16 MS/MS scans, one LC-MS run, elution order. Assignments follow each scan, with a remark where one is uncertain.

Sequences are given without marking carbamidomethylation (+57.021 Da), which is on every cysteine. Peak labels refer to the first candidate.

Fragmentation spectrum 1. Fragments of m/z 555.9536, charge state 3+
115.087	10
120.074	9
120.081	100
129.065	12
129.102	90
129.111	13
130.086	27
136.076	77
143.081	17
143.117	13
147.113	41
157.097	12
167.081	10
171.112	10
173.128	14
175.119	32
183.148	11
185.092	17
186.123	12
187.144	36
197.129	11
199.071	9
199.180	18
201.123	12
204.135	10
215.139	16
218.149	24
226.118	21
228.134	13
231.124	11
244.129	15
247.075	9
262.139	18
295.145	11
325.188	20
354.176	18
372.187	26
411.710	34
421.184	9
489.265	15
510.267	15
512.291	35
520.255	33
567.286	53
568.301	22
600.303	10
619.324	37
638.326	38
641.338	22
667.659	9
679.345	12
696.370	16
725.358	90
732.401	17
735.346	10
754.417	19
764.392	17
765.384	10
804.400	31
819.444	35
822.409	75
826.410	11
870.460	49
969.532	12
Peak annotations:
| m/z | ion |
|---|---|
| 120.081 | imm. F |
| 175.119 | y1+ |
| 226.118 | b2-H2O+ |
| 244.129 | b2+ |
| 325.188 | internal PLN |
| 354.176 | b3-H2O+ |
| 372.187 | b3+ |
| 411.710 | y8++ |
| 510.267 | y4+ |
| 567.286 | y5+ |
| 638.326 | y6+ |
| 679.345 | b6-NH3+ |
| 696.370 | b6+ |
| 725.358 | y7+ |
| 804.400 | y8-H2O+ |
| 822.409 | y8+ |
| 826.410 | b7-NH3+ |
Leading candidate: DKQPLNFPSAGSTFR picked at isotope +1
Match probability: 99%
Alternatives: none
Backbone bonds with an ion: 9 of 14
Protein's organism: Pseudoramibacter alactolyticus
Neutral mass: 1664.839 Da (M+1 peak)
Order not fixed by the main ion series: D1-K2, P4-N6, S12-F14

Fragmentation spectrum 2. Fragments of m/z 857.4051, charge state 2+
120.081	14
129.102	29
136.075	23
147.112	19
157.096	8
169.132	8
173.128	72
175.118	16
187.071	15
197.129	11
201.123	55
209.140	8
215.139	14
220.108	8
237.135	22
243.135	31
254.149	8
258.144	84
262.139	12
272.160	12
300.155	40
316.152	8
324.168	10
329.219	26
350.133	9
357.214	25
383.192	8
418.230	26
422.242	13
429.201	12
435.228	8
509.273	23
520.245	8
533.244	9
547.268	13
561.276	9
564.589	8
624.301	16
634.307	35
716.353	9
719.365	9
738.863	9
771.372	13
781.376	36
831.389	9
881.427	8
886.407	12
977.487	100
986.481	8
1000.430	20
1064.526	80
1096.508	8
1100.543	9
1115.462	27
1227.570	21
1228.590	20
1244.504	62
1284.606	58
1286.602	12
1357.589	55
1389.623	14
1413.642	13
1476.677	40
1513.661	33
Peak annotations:
| m/z | ion |
|---|---|
| 120.081 | imm. F |
| 129.102 | y1-H2O+ |
| 136.075 | imm. Y |
| 147.112 | y1+ |
| 187.071 | b2+ |
| 262.139 | y2+ |
| 272.160 | a3+ |
| 300.155 | b3+ |
| 350.133 | internal EGY |
| 418.230 | y4+ |
| 429.201 | b4+ |
| 547.268 | y5+ |
| 634.307 | y6+ |
| 781.376 | y7+ |
| 977.487 | y9+ |
| 1064.526 | y10+ |
| 1227.570 | y11+ |
| 1284.606 | y12+ |
| 1413.642 | y13+ |
Leading candidate: ADLEGYSPVFSEGVDK picked at isotope +1
Match probability: 99%
Alternatives: none
Backbone bonds with an ion: 12 of 15
Protein's organism: Pseudoramibacter alactolyticus
Neutral mass: 1712.796 Da (M+1 peak)
Order not fixed by the main ion series: A1-D2, P8-V9, G13-V14

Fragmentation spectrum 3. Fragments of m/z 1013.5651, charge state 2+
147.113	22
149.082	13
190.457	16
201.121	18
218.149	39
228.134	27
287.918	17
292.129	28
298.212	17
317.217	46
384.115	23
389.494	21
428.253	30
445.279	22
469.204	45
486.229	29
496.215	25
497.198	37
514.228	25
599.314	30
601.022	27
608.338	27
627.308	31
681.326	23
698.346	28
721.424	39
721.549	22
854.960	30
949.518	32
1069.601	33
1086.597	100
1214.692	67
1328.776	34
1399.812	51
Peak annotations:
| m/z | ion |
|---|---|
| 147.113 | y1+ |
| 201.121 | y2-NH3+ |
| 218.149 | y2+ |
| 228.134 | internal QV |
| 292.129 | internal YQ |
| 298.212 | internal IIA |
| 317.217 | y3+ |
| 384.115 | b5-NH3+ |
| 428.253 | y4-NH3+ |
| 445.279 | y4+ |
| 486.229 | a6+ |
| 496.215 | b6-H2O+ |
| 497.198 | b6-NH3+ |
| 514.228 | b6+ |
| 599.314 | a7+ |
| 608.338 | y5+ |
| 627.308 | b7+ |
| 681.326 | b8-NH3+ |
| 698.346 | b8+ |
| 721.424 | y6+ |
| 854.960 | b16++ |
| 949.518 | y8+ |
| 1086.597 | y9+ |
| 1214.692 | y10+ |
Leading candidate: GNDGGIIALKHEVLYQVAK picked at isotope +1
Match probability: 99%
Alternatives: none
Backbone bonds with an ion: 12 of 18
Protein's organism: Pseudoramibacter alactolyticus
Neutral mass: 2025.116 Da (M+1 peak)
Order not fixed by the main ion series: G1-I6, E12-V13

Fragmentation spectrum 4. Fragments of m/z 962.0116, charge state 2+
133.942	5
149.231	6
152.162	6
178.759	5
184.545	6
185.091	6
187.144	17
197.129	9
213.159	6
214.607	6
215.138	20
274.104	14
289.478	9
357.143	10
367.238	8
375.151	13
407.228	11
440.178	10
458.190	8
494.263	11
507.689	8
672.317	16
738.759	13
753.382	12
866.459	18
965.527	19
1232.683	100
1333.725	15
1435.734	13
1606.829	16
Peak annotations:
| m/z | ion |
|---|---|
| 185.091 | internal SP |
| 187.144 | a2+ |
| 197.129 | b2-H2O+ |
| 213.159 | internal VL |
| 215.138 | b2+ |
| 274.104 | internal TGD |
| 375.151 | internal TTGD |
| 407.228 | y3+ |
| 494.263 | y4+ |
| 672.317 | b7-H2O+ |
| 753.382 | y7+ |
| 866.459 | y8+ |
| 965.527 | y9+ |
| 1232.683 | y12+ |
| 1333.725 | y13+ |
| 1606.829 | y16+ |
Leading candidate: LTTGDTTPAVVLSTASPYK picked at isotope +1
Match probability: 99%
Alternatives: none
Backbone bonds with an ion: 9 of 18
Protein's organism: Pseudoramibacter alactolyticus
Neutral mass: 1922.009 Da (M+1 peak)
Order not fixed by the main ion series: L1-T2, G4-T6, P8-V10, S13-A15, P17-K19

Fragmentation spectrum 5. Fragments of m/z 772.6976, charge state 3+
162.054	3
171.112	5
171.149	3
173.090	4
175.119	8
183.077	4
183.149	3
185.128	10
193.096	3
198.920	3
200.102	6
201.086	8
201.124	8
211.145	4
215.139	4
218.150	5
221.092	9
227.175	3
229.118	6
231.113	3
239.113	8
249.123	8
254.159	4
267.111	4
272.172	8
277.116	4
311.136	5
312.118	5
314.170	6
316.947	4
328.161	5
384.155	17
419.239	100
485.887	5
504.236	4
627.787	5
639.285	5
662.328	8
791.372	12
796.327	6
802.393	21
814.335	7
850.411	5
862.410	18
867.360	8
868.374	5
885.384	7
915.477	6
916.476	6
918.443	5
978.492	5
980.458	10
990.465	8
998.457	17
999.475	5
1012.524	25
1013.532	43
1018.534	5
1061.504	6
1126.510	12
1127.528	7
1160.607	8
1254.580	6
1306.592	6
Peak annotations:
| m/z | ion |
|---|---|
| 173.090 | internal AE-CO |
| 183.077 | internal AE-H2O |
| 185.128 | internal AL |
| 200.102 | internal QA |
| 201.086 | internal AE |
| 239.113 | internal EH-CO |
| 249.123 | a2+ |
| 254.159 | internal PR |
| 267.111 | internal EH |
| 277.116 | b2+ |
| 314.170 | internal EAL |
| 328.161 | internal QQA |
| 419.239 | y3+ |
| 627.787 | b11++ |
| 662.328 | y6+ |
| 791.372 | y7+ |
| 796.327 | b7-H2O+ |
| 814.335 | b7+ |
| 862.410 | y8+ |
| 867.360 | b8-H2O+ |
| 885.384 | b8+ |
| 980.458 | b9-H2O+ |
| 990.465 | y9+ |
| 998.457 | b9+ |
| 1061.504 | y10+ |
| 1126.510 | b10+ |
| 1254.580 | b11+ |
Leading candidate: EFAAEHEALQQAQAEAGDPRF picked at isotope +1
Match probability: 99%
Alternatives: none
Backbone bonds with an ion: 11 of 20
Protein's organism: Pseudoramibacter alactolyticus
Neutral mass: 2315.071 Da (M+1 peak)
Order not fixed by the main ion series: E1-F2, A3-E7, A16-D18, P19-F21

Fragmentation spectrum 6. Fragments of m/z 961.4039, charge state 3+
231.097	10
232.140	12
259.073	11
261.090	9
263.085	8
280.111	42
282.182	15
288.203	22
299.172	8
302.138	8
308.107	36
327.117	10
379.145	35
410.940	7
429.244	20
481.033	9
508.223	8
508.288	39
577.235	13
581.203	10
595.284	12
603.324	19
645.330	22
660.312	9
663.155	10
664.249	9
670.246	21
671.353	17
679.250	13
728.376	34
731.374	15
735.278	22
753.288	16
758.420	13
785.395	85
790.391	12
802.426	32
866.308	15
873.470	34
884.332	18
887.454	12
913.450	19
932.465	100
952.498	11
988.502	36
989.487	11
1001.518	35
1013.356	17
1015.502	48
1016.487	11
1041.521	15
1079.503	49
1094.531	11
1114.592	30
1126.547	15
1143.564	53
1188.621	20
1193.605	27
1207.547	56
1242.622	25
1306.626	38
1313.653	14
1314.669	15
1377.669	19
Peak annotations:
| m/z | ion |
|---|---|
| 231.097 | internal TE |
| 261.090 | internal ME |
| 280.111 | a2+ |
| 288.203 | y2+ |
| 299.172 | internal AVQ |
| 302.138 | internal TEA |
| 308.107 | b2+ |
| 379.145 | b3+ |
| 508.288 | y4+ |
| 581.203 | b5+ |
| 671.353 | y5+ |
| 728.376 | y6+ |
| 735.278 | b7-H2O+ |
| 753.288 | b7+ |
| 785.395 | y7+ |
| 884.332 | b8+ |
| 932.465 | y8+ |
| 1015.502 | y9-CH4SO+ |
| 1079.503 | y9+ |
| 1143.564 | y10-CH4SO+ |
| 1242.622 | y11-CH4SO+ |
| 1306.626 | y11+ |
| 1377.669 | y12+ |
Leading candidate: CFASDTAMECTTEAVQM(ox)FGGYGYIR picked at isotope +1
Match probability: 99%
Alternatives: none
Backbone bonds with an ion: 14 of 24
Protein's organism: Pseudoramibacter alactolyticus
Neutral mass: 2881.190 Da (M+1 peak)
Order not fixed by the main ion series: C1-F2, S4-D5, T6-A7, E9-E13, V15-Q16, G22-Y23, I24-R25

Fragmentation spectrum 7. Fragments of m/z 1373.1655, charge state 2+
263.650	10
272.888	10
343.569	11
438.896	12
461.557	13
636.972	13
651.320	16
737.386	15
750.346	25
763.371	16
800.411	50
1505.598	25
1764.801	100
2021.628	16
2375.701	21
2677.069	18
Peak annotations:
| m/z | ion |
|---|---|
| 750.346 | b6-H2O+ |
| 800.411 | y7+ |
| 1764.801 | y16+ |
Leading candidate: TFNEYLLVPGYSSAECIPDNVDLK picked at isotope +1
Match probability: 60%
Alternatives: none
Neutral mass: 2744.316 Da (M+1 peak)

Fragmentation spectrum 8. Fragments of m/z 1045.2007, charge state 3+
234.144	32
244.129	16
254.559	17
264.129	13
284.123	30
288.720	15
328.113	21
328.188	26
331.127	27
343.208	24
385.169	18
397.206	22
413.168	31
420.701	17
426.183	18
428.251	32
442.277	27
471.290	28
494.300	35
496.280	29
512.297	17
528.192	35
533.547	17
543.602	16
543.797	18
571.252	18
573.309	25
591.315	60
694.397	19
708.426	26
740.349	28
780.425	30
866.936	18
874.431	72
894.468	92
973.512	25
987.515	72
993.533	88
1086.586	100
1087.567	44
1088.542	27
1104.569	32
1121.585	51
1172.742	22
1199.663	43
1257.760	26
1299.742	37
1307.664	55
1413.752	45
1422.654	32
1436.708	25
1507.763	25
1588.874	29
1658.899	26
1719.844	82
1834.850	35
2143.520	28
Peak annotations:
| m/z | ion |
|---|---|
| 234.144 | y2+ |
| 244.129 | internal DK |
| 284.123 | internal PAD |
| 328.113 | internal DPD |
| 328.188 | internal DLV |
| 397.206 | internal PADL |
| 413.168 | internal PDAE |
| 428.251 | b4+ |
| 494.300 | y4+ |
| 496.280 | internal PADLV |
| 543.797 | b10++ |
| 573.309 | b5-H2O+ |
| 591.315 | b5+ |
| 780.425 | y7+ |
| 874.431 | b8+ |
| 894.468 | y8+ |
| 987.515 | b9+ |
| 993.533 | y9+ |
| 1086.586 | b10+ |
| 1104.569 | y10-NH3+ |
| 1121.585 | y10+ |
| 1199.663 | b11+ |
| 1307.664 | y11+ |
| 1413.752 | b13+ |
| 1436.708 | y12+ |
| 1507.763 | y13+ |
| 1719.844 | y15+ |
| 1834.850 | y16+ |
Leading candidate: IADKYPADLVLVDPDAEWQVNSAQFISK picked at isotope +1
Match probability: 99%
Alternatives: none
Backbone bonds with an ion: 17 of 27
Protein's organism: Pseudoramibacter alactolyticus
Neutral mass: 3132.580 Da (M+1 peak)
Order not fixed by the main ion series: I1-K4, P6-D8, P14-D15, S22-Q24, F25-I26, S27-K28

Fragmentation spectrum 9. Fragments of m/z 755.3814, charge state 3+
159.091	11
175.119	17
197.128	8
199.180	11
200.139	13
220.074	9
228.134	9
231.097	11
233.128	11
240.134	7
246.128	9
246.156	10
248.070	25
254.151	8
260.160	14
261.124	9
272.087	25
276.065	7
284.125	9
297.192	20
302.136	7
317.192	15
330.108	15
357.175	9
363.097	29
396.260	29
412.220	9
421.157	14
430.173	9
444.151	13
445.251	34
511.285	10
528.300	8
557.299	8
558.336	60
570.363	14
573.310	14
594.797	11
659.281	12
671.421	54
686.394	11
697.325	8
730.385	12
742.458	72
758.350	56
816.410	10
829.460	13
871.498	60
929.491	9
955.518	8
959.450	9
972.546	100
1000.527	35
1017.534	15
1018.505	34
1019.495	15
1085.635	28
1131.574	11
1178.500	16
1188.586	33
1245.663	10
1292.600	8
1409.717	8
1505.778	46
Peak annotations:
| m/z | ion |
|---|---|
| 175.119 | y1+ |
| 197.128 | internal VP |
| 200.139 | internal AK |
| 220.074 | a2+ |
| 231.097 | internal TE |
| 233.128 | internal PY-CO |
| 246.156 | y2+ |
| 248.070 | b2+ |
| 261.124 | internal PY |
| 276.065 | internal CD |
| 284.125 | internal DPA |
| 297.192 | internal PAK |
| 302.136 | internal TEA |
| 317.192 | y3+ |
| 363.097 | b3+ |
| 396.260 | internal PAKV |
| 412.220 | internal DPAK |
| 421.157 | internal PYC |
| 444.151 | internal CDPA |
| 445.251 | y4+ |
| 558.336 | y5+ |
| 659.281 | b6+ |
| 671.421 | y6+ |
| 742.458 | y7+ |
| 758.350 | b7+ |
| 871.498 | y8+ |
| 955.518 | y9-NH3+ |
| 972.546 | y9+ |
| 1085.635 | y10+ |
| 1178.500 | b10+ |
| 1245.663 | y11+ |
| 1505.778 | y13+ |
Leading candidate: SCDPAKVPYCITEALIQAAR picked at isotope +1
Match probability: 99%
Alternatives: none
Backbone bonds with an ion: 15 of 19
Protein's organism: Pseudoramibacter alactolyticus
Neutral mass: 2263.122 Da (M+1 peak)
Order not fixed by the main ion series: S1-C2, P4-K6, P8-Y9

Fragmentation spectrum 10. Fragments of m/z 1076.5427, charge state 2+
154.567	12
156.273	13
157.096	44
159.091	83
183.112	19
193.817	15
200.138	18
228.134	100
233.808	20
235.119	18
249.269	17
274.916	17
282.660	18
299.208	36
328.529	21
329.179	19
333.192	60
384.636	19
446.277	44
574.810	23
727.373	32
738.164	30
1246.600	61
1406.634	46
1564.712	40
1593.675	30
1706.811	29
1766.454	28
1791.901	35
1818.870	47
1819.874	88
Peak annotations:
| m/z | ion |
|---|---|
| 159.091 | imm. W |
| 333.192 | y2+ |
| 446.277 | y3+ |
| 727.373 | b7+ |
| 1246.600 | b12+ |
| 1406.634 | b13+ |
| 1818.870 | b16+ |
| 1819.874 | b16+ 13C |
Leading candidate: AERGELAFGTVDCWLLWK picked at isotope +1
Match probability: 90%
Alternatives: none
Backbone bonds with an ion: 5 of 17
Protein's organism: Pseudoramibacter alactolyticus
Neutral mass: 2151.071 Da (M+1 peak)
Order not fixed by the main ion series: A1-A7, F8-D12, W14-L15, W17-K18

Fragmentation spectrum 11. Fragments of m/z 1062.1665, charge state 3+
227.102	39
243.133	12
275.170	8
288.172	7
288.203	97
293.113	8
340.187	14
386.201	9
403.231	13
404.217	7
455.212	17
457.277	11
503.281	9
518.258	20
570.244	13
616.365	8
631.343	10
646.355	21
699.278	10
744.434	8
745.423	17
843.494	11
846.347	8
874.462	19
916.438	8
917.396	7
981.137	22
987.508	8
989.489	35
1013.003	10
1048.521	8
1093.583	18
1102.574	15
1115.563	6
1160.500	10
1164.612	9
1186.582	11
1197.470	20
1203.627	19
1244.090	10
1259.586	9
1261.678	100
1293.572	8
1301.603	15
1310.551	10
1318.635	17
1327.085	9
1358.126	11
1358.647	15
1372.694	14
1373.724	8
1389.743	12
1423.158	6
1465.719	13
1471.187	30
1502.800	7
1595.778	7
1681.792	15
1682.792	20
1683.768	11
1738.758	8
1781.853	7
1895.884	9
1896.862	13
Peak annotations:
| m/z | ion |
|---|---|
| 243.133 | b2+ |
| 288.203 | y2+ |
| 340.187 | b3+ |
| 386.201 | y3-NH3+ |
| 403.231 | y3+ |
| 455.212 | internal PELD |
| 518.258 | y4+ |
| 570.244 | internal PELDD |
| 646.355 | y5+ |
| 745.423 | y6+ |
| 874.462 | y7+ |
| 989.489 | y8+ |
| 1102.574 | y9+ |
| 1186.582 | y10-NH3+ |
| 1203.627 | y10+ |
| 1318.635 | y11+ |
| 1465.719 | y12+ |
| 1681.792 | y14+ |
| 1682.792 | y14+ 13C |
| 1895.884 | y16+ |
Leading candidate: ELPELDDEFAKDVSEFDTLDEVKDDLR picked at isotope +2
Match probability: 99%
Alternatives: none
Backbone bonds with an ion: 15 of 26
Protein's organism: Pseudoramibacter alactolyticus
Neutral mass: 3183.478 Da (M+2 peak)
Order not fixed by the main ion series: E1-L2, E4-K11, D12-V13, S14-E15, L26-R27

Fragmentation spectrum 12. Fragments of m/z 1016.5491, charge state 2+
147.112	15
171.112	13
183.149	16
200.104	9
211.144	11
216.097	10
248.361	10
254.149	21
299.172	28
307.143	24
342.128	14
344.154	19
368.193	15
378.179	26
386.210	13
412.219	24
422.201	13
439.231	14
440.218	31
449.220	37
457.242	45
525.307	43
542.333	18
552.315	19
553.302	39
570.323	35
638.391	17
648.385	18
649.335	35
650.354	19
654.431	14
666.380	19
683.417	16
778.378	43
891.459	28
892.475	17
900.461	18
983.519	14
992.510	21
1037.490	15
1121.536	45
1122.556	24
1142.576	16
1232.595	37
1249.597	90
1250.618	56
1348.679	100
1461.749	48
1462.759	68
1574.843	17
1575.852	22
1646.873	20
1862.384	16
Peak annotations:
| m/z | ion |
|---|---|
| 147.112 | y1+ |
| 171.112 | b2+ |
| 216.097 | internal TN |
| 254.149 | b3-H2O+ |
| 299.172 | internal NAL |
| 307.143 | y2+ |
| 344.154 | internal GTNA |
| 368.193 | b4-H2O+ |
| 378.179 | y3+ |
| 386.210 | b4+ |
| 439.231 | b5-H2O+ |
| 440.218 | b5-NH3+ |
| 449.220 | y4+ |
| 457.242 | b5+ |
| 542.333 | a6+ |
| 552.315 | b6-H2O+ |
| 553.302 | b6-NH3+ |
| 570.323 | b6+ |
| 649.335 | y6+ |
| 666.380 | b7-NH3+ |
| 683.417 | b7+ |
| 778.378 | y7+ |
| 891.459 | y8+ |
| 992.510 | y9+ |
| 1121.536 | y10+ |
| 1232.595 | y11-NH3+ |
| 1249.597 | y11+ |
| 1348.679 | y12+ |
| 1461.749 | y13+ |
| 1462.759 | y13+ 13C |
| 1574.843 | y14+ |
| 1575.852 | y14+ 13C |
Leading candidate: LGTNALLVQETIESLAACK picked at isotope +1
Match probability: 99%
Alternatives: none
Backbone bonds with an ion: 15 of 18
Protein's organism: Pseudoramibacter alactolyticus
Neutral mass: 2031.084 Da (M+1 peak)
Order not fixed by the main ion series: L1-G2, T3-N4, S14-L15

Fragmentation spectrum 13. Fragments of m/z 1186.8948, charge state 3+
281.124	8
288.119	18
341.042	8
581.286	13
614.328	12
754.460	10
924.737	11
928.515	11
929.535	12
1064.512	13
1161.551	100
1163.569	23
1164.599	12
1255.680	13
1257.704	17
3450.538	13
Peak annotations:
| m/z | ion |
|---|---|
| 288.119 | b3+ |
| 581.286 | y11++ |
| 1064.512 | y10+ |
| 1161.551 | y11+ |
Leading candidate: TGEFPAEMYEAAKEMGLNALEIPEEYGGPGLSR picked at isotope +2
Match probability: 55%
Alternatives: none
Neutral mass: 3557.663 Da (M+2 peak)

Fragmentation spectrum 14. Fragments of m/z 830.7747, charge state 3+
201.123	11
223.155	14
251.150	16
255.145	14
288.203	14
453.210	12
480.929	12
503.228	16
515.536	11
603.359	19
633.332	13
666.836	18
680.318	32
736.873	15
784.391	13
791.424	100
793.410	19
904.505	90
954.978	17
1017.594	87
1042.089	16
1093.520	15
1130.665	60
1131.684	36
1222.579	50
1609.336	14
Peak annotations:
| m/z | ion |
|---|---|
| 201.123 | internal IS |
| 223.155 | internal HL-CO |
| 251.150 | internal HL |
| 255.145 | y2-NH3+ |
| 453.210 | internal SVEH |
| 503.228 | b4+ |
| 603.359 | y5+ |
| 680.318 | b11++ |
| 736.873 | b12++ |
| 784.391 | b13-H2O++ |
| 791.424 | y7+ |
| 793.410 | b13++ |
| 904.505 | y8+ |
| 1017.594 | y9+ |
| 1093.520 | b9+ |
| 1130.665 | y10+ |
| 1222.579 | b10+ |
Leading candidate: KMQDQYISVEHLLLGMFALPR picked at isotope +1
Match probability: 90%
Alternatives: none
Backbone bonds with an ion: 8 of 20
Protein's organism: Pseudoramibacter alactolyticus
Neutral mass: 2489.302 Da (M+1 peak)
Order not fixed by the main ion series: K1-D4, Q5-V9, G15-M16, F17-R21

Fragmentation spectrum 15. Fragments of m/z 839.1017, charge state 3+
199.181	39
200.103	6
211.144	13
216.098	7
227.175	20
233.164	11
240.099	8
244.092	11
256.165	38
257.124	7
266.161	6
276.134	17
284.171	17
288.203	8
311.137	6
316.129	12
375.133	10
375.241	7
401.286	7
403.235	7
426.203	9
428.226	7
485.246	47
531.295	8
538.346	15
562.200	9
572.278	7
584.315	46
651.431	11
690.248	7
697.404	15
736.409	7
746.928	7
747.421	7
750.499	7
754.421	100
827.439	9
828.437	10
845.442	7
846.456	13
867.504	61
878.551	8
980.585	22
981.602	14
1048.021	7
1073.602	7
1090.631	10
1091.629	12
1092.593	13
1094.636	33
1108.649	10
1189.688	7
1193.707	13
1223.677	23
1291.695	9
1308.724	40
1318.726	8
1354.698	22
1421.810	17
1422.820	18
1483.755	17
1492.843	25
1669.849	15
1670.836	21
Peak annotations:
| m/z | ion |
|---|---|
| 199.181 | internal LL-CO |
| 216.098 | internal QS |
| 227.175 | internal LL |
| 244.092 | internal DQ |
| 256.165 | b3+ |
| 257.124 | internal QQ |
| 266.161 | y2-H2O+ |
| 276.134 | internal FQ |
| 284.171 | y2+ |
| 316.129 | internal WE |
| 375.133 | internal MDQ |
| 375.241 | a4+ |
| 403.235 | b4+ |
| 428.226 | y4+ |
| 485.246 | y5+ |
| 531.295 | b5+ |
| 562.200 | internal WEMD |
| 584.315 | y6+ |
| 697.404 | y7+ |
| 736.409 | y8-H2O+ |
| 754.421 | y8+ |
| 827.439 | b8-H2O+ |
| 828.437 | b8-H2O+ 13C |
| 845.442 | b8+ |
| 867.504 | y9+ |
| 980.585 | y10+ |
| 1048.021 | y19-NH3++ |
| 1090.631 | y11-H2O+ |
| 1091.629 | y11-NH3+ |
| 1108.649 | y11+ |
| 1223.677 | y12+ |
| 1483.755 | y14+ |
| 1669.849 | y15+ |
Leading candidate: AALFQQSVWEMDQLLGIVGGSHK picked at isotope +1
Match probability: 99%
Alternatives: none
Backbone bonds with an ion: 15 of 22
Protein's organism: Pseudoramibacter alactolyticus
Neutral mass: 2514.283 Da (M+1 peak)
Order not fixed by the main ion series: A1-L3, Q6-V8, E10-M11, G20-S21, H22-K23

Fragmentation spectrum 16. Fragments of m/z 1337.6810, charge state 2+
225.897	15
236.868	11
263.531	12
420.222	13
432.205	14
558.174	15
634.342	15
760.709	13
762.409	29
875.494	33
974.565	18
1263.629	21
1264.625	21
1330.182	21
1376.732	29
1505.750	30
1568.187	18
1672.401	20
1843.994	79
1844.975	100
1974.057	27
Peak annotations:
| m/z | ion |
|---|---|
| 420.222 | y4+ |
| 634.342 | y6+ |
| 762.409 | y8+ |
| 875.494 | y9+ |
| 974.565 | y10+ |
| 1263.629 | y12+ |
| 1264.625 | y12+ 13C |
| 1376.732 | y13+ |
| 1505.750 | y14+ |
| 1843.994 | y17+ |
Leading candidate: GVGGPEGFEPLKELCEVLGATLGTSR picked at isotope +1
Match probability: 90%
Alternatives: none
Backbone bonds with an ion: 9 of 25
Protein's organism: Pseudoramibacter alactolyticus
Neutral mass: 2673.347 Da (M+1 peak)
Order not fixed by the main ion series: G1-E9, P10-K12, C15-E16, G19-A20, T21-L22, G23-R26

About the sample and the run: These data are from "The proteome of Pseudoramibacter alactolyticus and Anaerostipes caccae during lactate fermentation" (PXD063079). Organisms in this study: Anaerostipes caccae and Pseudoramibacter alactolyticus. Mid-exponential cell pellets lysed by bead beating in deoxycholate/B-PER, TCA precipitation, reduction/alkylation, trypsin digestion, C18 tip cleanup; label-free nanoLC-MS/MS on Q Exactive, C18, positive mode, Top10 DDA. Experimental condition: material: cells; time: mid-exponential phase. Proteolysis was carried out with trypsin. The peptide ions were fragmented by HCD; the mass spectrometer was Q Exactive.